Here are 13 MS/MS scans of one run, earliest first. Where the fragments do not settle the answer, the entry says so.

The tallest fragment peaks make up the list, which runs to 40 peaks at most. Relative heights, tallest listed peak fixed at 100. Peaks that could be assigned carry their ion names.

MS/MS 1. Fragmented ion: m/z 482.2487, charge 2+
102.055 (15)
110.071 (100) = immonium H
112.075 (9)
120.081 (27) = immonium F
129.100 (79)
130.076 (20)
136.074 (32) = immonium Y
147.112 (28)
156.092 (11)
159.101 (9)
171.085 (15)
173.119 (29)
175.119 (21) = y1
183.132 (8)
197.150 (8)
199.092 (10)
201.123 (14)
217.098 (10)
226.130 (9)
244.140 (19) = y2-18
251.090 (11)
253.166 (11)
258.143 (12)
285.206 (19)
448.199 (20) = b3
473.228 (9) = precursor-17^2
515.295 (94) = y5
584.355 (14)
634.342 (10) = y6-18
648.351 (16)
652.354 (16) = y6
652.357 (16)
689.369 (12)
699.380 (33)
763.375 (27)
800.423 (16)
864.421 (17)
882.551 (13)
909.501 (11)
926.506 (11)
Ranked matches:
  FYHPGVSR picked at isotope +1 (toss-up)

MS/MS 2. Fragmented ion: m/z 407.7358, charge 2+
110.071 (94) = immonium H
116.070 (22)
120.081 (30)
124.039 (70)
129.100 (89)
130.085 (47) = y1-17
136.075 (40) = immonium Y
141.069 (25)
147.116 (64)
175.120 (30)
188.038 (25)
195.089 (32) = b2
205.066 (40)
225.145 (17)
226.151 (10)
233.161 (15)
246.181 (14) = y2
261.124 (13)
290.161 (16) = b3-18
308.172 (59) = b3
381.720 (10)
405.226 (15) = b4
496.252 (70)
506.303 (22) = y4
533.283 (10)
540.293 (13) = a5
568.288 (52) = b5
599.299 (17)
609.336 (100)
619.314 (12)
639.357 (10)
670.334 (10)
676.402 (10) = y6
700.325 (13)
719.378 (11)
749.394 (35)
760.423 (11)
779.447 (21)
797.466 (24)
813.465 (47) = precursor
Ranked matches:
  HGIPYVK picked at isotope +1 (very likely)

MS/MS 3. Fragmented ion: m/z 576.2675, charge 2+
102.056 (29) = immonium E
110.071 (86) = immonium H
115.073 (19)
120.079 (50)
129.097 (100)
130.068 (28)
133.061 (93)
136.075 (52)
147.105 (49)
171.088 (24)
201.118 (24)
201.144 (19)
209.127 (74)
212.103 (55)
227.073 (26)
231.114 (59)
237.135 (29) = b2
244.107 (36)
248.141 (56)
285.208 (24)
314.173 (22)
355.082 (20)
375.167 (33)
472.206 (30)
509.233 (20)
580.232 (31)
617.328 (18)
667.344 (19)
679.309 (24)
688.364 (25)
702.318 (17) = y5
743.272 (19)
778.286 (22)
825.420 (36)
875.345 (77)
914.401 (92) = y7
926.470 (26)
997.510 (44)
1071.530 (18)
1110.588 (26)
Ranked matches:
  HVPDEDWPR picked at isotope +1 (long shot)

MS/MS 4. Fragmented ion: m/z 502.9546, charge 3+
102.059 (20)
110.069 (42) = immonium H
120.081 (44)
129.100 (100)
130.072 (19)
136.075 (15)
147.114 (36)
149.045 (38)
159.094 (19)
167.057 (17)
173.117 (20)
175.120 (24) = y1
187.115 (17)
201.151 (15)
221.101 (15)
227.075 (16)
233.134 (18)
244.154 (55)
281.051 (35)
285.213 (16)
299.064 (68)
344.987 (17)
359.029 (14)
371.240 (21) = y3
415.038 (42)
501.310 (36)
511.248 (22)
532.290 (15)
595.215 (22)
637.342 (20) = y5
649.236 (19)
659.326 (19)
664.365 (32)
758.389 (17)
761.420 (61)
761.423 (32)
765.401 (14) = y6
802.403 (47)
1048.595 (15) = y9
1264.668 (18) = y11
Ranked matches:
  KITDLGLQHEPVR picked at isotope +1 (very likely)

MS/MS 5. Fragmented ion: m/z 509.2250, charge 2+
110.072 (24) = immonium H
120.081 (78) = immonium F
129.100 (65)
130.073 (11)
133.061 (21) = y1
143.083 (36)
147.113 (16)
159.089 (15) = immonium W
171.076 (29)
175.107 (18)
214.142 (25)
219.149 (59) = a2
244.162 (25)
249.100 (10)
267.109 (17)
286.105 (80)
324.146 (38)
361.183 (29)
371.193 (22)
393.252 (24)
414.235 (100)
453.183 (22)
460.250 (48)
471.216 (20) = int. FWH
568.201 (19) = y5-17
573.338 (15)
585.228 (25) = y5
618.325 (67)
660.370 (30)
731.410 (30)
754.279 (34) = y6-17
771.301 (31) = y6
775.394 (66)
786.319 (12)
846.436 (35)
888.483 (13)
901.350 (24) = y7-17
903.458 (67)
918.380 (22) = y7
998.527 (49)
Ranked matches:
  VFWHEGEN (near certain)

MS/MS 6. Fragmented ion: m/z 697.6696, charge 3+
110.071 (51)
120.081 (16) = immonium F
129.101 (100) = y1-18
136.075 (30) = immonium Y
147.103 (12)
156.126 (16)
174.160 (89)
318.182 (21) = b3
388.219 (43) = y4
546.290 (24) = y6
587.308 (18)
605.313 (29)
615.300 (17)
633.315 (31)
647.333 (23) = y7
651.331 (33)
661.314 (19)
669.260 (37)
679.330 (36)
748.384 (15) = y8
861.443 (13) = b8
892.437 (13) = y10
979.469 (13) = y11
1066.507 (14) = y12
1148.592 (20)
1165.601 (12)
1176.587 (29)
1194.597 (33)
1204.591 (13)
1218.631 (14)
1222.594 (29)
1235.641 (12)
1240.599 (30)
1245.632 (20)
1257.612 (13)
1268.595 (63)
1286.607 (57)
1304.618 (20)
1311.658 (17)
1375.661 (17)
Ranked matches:
  FGIVVETDYSSGSTTGTPGSK picked at isotope +1 (very likely)

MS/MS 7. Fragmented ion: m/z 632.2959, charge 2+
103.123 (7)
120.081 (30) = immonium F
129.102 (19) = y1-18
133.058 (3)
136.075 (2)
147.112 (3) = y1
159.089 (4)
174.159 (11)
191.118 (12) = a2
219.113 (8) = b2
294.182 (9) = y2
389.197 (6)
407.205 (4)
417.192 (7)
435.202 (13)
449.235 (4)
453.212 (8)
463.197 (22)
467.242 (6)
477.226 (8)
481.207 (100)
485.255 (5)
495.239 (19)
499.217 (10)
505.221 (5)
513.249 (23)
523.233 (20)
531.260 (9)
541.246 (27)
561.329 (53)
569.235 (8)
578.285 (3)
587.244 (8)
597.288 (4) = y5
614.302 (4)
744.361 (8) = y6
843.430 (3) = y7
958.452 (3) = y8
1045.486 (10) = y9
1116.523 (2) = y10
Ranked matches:
  FASDVFSTN(+0.98)FK (very likely)

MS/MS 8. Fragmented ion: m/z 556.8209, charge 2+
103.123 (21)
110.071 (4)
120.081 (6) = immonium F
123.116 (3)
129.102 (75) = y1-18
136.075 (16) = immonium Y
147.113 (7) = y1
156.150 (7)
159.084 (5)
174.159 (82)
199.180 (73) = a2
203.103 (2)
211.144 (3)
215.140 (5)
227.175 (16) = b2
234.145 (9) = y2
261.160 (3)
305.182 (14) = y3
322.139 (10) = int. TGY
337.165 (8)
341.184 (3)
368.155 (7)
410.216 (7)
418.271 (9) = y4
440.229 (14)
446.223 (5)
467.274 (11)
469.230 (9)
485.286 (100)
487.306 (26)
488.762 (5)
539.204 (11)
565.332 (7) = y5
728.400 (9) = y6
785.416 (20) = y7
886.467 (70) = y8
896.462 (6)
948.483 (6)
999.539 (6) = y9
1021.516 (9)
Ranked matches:
  LITGYFLASK (near certain)

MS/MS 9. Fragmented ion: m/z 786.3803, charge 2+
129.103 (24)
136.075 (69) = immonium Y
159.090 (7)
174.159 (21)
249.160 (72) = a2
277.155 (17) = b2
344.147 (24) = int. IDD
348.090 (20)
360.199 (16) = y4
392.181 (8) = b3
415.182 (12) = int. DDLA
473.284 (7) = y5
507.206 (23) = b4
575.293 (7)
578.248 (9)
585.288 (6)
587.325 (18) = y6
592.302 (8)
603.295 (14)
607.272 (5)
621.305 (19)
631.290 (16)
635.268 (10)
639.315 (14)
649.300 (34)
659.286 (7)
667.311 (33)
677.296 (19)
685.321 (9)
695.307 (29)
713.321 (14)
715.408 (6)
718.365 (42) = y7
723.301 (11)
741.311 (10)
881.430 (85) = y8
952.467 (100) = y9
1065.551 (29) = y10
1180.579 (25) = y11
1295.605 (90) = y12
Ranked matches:
  YIDDLAYMNIGAGR (near certain)

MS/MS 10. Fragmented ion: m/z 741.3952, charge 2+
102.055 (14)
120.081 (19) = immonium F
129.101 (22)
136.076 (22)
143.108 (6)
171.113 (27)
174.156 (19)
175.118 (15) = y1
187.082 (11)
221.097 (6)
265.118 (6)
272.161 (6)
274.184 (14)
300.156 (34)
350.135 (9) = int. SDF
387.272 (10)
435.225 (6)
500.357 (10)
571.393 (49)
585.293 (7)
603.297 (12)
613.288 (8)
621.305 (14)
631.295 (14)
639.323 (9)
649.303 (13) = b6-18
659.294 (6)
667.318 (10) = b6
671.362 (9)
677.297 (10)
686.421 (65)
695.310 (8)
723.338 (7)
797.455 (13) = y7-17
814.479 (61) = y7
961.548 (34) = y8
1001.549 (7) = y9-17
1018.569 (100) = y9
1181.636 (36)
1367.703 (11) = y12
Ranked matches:
  ISDFGFKVVDPTR picked at isotope +1 (likely)

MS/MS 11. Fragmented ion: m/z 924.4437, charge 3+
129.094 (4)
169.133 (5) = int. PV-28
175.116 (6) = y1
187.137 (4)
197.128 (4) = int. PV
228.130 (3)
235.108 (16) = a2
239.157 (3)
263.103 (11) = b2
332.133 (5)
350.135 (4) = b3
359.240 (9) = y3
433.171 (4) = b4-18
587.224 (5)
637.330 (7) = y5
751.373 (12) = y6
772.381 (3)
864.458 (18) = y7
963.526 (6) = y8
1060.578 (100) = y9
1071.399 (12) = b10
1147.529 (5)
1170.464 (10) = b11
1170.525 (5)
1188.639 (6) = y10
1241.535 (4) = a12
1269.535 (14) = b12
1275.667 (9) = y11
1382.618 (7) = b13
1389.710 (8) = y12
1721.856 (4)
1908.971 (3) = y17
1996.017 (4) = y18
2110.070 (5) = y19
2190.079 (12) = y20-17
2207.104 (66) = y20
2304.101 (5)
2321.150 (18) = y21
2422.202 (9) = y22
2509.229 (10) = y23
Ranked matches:
  DFSTNPNSADVVLNSQPVLNYDALR plus a sodium ion in place of a proton (+21.982 Da), site not determined (very likely)

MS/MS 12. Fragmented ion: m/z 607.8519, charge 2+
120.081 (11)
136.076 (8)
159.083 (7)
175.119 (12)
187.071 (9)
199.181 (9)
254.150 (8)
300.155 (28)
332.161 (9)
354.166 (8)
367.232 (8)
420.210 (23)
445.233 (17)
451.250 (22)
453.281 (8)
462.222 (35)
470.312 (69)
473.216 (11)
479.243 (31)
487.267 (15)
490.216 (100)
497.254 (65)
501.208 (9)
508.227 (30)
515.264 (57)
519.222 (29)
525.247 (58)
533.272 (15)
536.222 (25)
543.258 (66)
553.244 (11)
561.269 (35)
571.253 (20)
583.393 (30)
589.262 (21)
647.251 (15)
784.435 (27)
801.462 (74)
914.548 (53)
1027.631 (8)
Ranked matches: no peptide assigned

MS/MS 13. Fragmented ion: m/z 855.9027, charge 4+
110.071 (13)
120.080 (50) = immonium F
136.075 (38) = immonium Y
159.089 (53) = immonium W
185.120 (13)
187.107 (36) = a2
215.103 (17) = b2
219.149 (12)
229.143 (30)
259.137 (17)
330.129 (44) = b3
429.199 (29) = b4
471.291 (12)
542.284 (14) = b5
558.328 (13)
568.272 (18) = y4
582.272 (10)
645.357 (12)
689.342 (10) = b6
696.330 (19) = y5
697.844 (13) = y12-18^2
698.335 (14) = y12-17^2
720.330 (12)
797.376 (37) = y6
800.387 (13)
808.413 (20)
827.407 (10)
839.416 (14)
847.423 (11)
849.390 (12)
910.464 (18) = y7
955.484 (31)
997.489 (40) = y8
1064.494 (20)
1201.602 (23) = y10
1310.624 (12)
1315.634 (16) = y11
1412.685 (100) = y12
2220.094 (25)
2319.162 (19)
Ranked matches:
  DVDVIFALDNSADTEESWPNGFSLTQTYER picked at isotope +1 (very likely)
  DVDVIFALDN(+0.98)SADTEESWPNGFSLTQTYER (long shot)
A deamidated peptide is hard to tell from a heavier isotope of the unmodified one.

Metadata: The sample was digested using trypsin.